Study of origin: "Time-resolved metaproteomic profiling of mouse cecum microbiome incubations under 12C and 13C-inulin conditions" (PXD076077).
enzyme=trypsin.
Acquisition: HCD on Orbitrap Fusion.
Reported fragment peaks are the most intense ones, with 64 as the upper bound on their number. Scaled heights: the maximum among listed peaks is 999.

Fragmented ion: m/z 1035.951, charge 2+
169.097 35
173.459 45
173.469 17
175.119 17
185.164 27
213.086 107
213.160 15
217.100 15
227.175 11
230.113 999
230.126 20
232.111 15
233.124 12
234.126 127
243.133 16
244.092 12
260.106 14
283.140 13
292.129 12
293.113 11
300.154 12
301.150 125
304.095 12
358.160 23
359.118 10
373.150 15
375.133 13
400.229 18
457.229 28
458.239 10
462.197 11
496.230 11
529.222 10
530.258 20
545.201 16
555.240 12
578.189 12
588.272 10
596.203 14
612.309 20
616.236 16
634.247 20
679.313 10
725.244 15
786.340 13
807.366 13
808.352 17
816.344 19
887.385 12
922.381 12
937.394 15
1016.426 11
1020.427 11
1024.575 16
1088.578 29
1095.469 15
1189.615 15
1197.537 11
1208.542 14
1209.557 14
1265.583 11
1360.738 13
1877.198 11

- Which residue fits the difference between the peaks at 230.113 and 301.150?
  The match is alanine (A): gap 71.037, residue mass 71.037.

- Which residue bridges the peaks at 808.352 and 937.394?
  The gap is 129.042, which matches glutamate (E), residue mass 129.043.

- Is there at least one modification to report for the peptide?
  No.

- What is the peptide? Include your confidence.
  VLEDMGYETGLGDEGGFAPN
Confidence: secure, 99%
Other contenders: none

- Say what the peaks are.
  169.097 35 int(AP)
173.459 45 unassigned
173.469 17 unassigned
175.119 17 unassigned
185.164 27 a2
213.086 107 y2-NH3
213.160 15 b2
217.100 15 unassigned
227.175 11 unassigned
230.113 999 y2
230.126 20 unassigned
232.111 15 unassigned
233.124 12 unassigned
234.126 127 unassigned
243.133 16 int(LE)
244.092 12 int(EGG)
260.106 14 unassigned
283.140 13 y3-H2O
292.129 12 unassigned
293.113 11 int(YE)
300.154 12 unassigned
301.150 125 y3
304.095 12 int(DMG)
358.160 23 int(LED)
359.118 10 int(GDEG)
373.150 15 unassigned
375.133 13 unassigned
400.229 18 unassigned
457.229 28 b4
458.239 10 unassigned
462.197 11 unassigned
496.230 11 unassigned
529.222 10 unassigned
530.258 20 unassigned
545.201 16 unassigned
555.240 12 unassigned
578.189 12 unassigned
588.272 10 b5
596.203 14 unassigned
612.309 20 unassigned
616.236 16 unassigned
634.247 20 unassigned
679.313 10 unassigned
725.244 15 unassigned
786.340 13 unassigned
807.366 13 unassigned
808.352 17 b7
816.344 19 unassigned
887.385 12 unassigned
922.381 12 unassigned
937.394 15 b8
1016.426 11 y11-NH3
1020.427 11 b9-H2O
1024.575 16 unassigned
1088.578 29 unassigned
1095.469 15 b10
1189.615 15 unassigned
1197.537 11 unassigned
1208.542 14 b11
1209.557 14 unassigned
1265.583 11 unassigned
1360.738 13 unassigned
1877.198 11 unassigned

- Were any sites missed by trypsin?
  No missed cleavages.

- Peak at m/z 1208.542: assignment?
  The identity of the m/z 1208.542 peak is b11: the first 11 residues (VLEDMGYETGL), charge 1+.

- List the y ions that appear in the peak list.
  y2 and y3.